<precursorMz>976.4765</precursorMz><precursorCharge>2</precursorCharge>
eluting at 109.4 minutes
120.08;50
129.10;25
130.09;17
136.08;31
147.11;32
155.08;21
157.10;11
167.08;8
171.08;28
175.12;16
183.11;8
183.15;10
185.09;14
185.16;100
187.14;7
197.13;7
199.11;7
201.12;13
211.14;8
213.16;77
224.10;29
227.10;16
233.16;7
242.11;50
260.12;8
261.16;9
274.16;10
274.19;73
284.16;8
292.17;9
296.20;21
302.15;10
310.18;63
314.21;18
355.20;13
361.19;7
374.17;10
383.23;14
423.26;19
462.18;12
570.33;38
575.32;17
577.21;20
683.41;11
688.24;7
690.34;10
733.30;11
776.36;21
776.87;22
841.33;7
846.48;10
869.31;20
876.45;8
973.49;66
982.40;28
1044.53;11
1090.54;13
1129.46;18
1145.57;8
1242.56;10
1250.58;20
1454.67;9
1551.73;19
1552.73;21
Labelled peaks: 147.11: y1 +K | 310.18: y2 +Y | 423.26: y3 +I | 570.33: y4 +F | 683.41: y5 +I | 846.48: y6 +Y | 1090.54: y8 +DE | 1250.58: y9 +C[Carbamidomethyl] | 1454.67: y11 +GF | 1551.73: y12 +P | 776.36: y12^2 | 213.16: b2 +IV | 314.21: b3 +T | 129.10: y1-18 | 130.09: y1-17 | 292.17: y2-18 | 296.20: b3-18 | 383.23: b4-18 | 185.16: a2 | 155.08: internal PG | 157.10: internal SP-28 | 167.08: internal SP-18 | 183.11: internal VT-18 | 185.09: internal SP | 201.12: internal VT | 224.10: internal SPG-18 | 233.16: internal IF-28 | 242.11: internal SPG | 261.16: internal IF | 302.15: internal PGF | 462.18: internal PGFC[Carbamidomethyl] | 577.21: internal PGFC[Carbamidomethyl]D | 120.08: imm(F) | 136.08: imm(Y) | 1552.73: y12+i
Matches:
#1 IVTSPGFC[Carbamidomethyl]DEYIFIYK (0.99)
Elemental formula: C93H134N18O26S; Calculated mass: 1950.9437 Da; Error: -2.7 ppm; Bonds covered: 12 of 15; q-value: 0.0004; Neutral mass: 1950.938 Da

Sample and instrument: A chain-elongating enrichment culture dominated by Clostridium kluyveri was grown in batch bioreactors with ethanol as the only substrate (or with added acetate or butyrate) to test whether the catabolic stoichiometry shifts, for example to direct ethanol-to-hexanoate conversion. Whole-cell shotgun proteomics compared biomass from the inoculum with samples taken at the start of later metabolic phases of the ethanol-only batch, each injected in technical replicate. Sample details: organism: Clostridium kluyveri-dominated enrichment culture; material: cell pellet; medium: mineral medium. Cleavage enzyme: trypsin. Acquisition details: instrument Q Exactive, fragmentation HCD.